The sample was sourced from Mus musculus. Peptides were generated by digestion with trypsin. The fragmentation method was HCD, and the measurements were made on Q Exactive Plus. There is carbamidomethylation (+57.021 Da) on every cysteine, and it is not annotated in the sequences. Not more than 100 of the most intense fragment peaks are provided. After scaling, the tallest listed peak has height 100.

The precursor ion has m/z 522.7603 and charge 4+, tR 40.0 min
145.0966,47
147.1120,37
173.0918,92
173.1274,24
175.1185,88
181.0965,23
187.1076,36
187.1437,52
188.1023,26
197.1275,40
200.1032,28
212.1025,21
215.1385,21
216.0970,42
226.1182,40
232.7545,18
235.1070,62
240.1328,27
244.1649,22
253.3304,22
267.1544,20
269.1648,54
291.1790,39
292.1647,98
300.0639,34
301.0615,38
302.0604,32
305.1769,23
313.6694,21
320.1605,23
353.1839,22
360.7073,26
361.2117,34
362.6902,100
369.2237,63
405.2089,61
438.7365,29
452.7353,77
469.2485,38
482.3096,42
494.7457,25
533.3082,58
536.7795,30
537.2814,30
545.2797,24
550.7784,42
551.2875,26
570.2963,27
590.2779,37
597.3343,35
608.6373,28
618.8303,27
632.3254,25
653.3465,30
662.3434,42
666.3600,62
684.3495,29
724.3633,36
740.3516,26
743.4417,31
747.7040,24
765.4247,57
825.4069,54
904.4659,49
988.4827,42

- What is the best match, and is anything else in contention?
  TIRTHDVGGYYYEKTER - 0.99

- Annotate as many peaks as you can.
  y1 175.1185
y3 405.2089
y4 533.3082
y4^2 267.1544
y5 662.3434
y6 825.4069
y7 988.4827
y7^2 494.7457
y12^2 740.3516
b2 215.1385
b5^2 305.1769
b6 724.3633
b6^2 362.6902
b9^2 469.2485
b10^2 550.7784
b2-H2O 197.1275
a2 187.1437

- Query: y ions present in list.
  y1, y3, y4, y5, y6, y7 and y12.

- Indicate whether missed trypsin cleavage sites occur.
  Cleavage did not occur after R3 and K14; the total is 2.

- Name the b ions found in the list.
  b2, b5, b6, b9 and b10.